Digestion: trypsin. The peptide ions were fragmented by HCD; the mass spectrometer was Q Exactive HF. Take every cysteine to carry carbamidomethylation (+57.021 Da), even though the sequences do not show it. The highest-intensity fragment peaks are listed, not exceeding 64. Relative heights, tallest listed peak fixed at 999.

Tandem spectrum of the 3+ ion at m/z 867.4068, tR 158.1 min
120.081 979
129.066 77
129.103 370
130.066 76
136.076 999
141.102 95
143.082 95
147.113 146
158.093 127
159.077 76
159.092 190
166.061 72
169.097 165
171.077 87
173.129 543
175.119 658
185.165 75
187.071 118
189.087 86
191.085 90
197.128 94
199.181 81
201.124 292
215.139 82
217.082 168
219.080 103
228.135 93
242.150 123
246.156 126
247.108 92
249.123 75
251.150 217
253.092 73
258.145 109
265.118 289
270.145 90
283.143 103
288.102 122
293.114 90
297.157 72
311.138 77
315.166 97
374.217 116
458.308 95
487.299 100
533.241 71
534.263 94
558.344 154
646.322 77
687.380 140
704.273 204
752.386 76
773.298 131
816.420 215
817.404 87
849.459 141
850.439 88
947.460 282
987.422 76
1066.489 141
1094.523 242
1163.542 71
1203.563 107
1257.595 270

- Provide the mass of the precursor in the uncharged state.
  Evaluating 3 × (m/z − 1.00728) gives 2599.199 Da.

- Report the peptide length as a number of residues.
  Residue count: 22.

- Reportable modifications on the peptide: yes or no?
  No, nothing to report.

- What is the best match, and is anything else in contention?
  SISDKQQWDAAIYFMEEALQAR
Conf.: 90%

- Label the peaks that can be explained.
  F immonium 120.081 | Y immonium 136.076 | internal AA 143.082 | y1-NH3 158.093 | internal DA-CO 159.077 | W immonium 159.092 | a2 173.129 | y1 175.119 | internal DA 187.071 | b2 201.124 | internal LQ 242.150 | y2 246.156 | b3-H2O 270.145 | internal YF-CO 283.143 | internal YF 311.138 | y3 374.217 | y4 487.299 | y6 687.380 | y7 816.420 | y8 947.460 | y9 1094.523 | y10 1257.595